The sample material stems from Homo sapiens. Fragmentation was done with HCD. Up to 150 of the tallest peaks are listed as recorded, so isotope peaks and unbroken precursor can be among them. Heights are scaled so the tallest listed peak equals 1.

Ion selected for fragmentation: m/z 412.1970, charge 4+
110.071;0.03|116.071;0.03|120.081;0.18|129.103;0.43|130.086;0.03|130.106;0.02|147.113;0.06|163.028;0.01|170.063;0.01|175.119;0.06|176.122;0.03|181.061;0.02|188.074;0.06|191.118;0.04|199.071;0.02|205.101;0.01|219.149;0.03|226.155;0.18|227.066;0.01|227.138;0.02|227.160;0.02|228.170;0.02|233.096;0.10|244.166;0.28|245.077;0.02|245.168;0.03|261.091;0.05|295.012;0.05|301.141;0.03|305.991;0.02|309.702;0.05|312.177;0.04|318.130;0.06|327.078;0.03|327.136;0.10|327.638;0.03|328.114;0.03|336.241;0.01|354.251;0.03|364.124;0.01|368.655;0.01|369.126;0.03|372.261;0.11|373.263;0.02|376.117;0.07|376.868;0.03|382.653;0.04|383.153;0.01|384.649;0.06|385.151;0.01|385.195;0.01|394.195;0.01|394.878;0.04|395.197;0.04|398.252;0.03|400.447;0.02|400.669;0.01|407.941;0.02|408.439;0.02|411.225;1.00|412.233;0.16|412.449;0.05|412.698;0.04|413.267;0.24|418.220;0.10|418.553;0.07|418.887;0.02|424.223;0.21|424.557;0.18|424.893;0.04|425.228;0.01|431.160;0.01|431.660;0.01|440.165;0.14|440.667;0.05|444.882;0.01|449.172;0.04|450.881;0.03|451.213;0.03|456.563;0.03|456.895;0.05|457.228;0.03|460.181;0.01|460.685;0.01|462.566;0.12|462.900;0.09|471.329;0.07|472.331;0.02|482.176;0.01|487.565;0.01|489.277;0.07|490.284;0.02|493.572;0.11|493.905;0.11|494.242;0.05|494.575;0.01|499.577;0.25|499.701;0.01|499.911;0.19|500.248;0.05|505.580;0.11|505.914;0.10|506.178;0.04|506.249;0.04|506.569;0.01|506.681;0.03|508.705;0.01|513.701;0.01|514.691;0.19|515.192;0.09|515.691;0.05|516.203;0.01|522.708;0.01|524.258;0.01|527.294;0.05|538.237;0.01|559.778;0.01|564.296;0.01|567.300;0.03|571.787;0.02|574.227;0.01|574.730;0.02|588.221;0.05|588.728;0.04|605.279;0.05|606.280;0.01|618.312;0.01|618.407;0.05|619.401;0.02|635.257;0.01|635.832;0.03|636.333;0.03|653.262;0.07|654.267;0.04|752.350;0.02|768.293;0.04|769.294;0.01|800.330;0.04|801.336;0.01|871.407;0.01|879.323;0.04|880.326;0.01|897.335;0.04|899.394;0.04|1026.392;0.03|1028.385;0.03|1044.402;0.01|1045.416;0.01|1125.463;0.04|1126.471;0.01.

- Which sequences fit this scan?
  MEDHRDEDFVKPK
ID confidence: almost certain, 99%

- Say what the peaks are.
  - y(1)-H2O, 129.103
- y(2), 244.166
- y(10) 3+, 424.223
- b(8) 2+, 514.691
- imm. F, 120.081
- y(2)-H2O, 226.155
- y(10) 3+ 13C, 424.557
- y(11) 3+, 462.566
- y(12) 3+, 505.580
- y(3), 372.261
- y(12) 3+ 13C, 505.914
- a(2), 233.096
- b(8) 2+ 13C, 515.192
- y(11) 3+ 13C, 462.900
- b(3), 376.117
- y(4), 471.329
- y(1), 147.113
- y(5) 2+, 309.702
- b(2), 261.091
- b(9) 2+, 588.221
- b(8) 2+ 13C2, 515.691
- y(12) 3+ 13C2, 506.249
- y(10) 3+ 13C2, 424.893
- b(9) 2+ 13C, 588.728
- b(8)-NH3 2+, 506.178
- y(3)-H2O, 354.251
- y(1)-NH3, 130.086
- y(2) 13C, 245.168
- y(10) 2+, 635.832
- imm. H, 110.071
- y(9) 2+, 567.300
- b(8)-NH3 2+ 13C, 506.681
- y(10) 2+ 13C, 636.333
- y(2)-NH3, 227.138
- y(3) 13C, 373.263
- p-NH3 4+, 407.941
- y(2)-H2O 13C, 227.160
- y(4) 13C, 472.331
- y(1)-H2O 13C, 130.106
- internal-RDED, 516.203
- y(10) 3+ 13C3, 425.228
- internal-EDHR, 538.237

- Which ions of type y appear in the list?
  y1, y2, y3, y4, y5, y9, y10, y11 and y12.

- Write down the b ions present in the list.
  b2, b3, b8 and b9.

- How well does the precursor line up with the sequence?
  The theoretical value, m/z 412.1964, yields a relative error of +1.4 ppm.

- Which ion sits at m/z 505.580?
  Ion: y(12) 3+. m/z: 505.580. Corresponds to the last 12 residues (EDHRDEDFVKPK), charge 3+.